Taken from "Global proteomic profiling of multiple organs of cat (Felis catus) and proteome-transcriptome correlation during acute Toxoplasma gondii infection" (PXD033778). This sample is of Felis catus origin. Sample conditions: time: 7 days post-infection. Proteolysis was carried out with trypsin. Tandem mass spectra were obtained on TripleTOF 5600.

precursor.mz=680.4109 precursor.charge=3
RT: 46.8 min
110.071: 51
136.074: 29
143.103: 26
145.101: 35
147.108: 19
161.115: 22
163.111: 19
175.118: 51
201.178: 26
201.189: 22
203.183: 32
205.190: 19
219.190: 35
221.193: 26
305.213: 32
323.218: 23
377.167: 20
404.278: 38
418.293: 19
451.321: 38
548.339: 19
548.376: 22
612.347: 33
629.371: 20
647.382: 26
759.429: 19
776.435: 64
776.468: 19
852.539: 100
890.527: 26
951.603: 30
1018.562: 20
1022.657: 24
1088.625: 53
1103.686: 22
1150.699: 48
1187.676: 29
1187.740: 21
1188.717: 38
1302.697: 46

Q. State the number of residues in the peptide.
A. Length: 12 residues.

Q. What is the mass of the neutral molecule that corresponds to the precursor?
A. Taking the proton mass 1.00728 off the m/z and then multiplying by 3 gives 2038.211 Da.

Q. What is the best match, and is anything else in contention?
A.
1. [+304.2054]-K[+304.2054]DVAQIFNNILR, confident

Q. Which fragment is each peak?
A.
y1 175.118
y5 629.371
y6 776.435
y9 1088.625
y10 1187.676
y11 1302.697
b2 852.539
b3 951.603
b4 1022.657
b5 1150.699
y5-NH3 612.347
y6-NH3 759.429
cleaved tag 305.213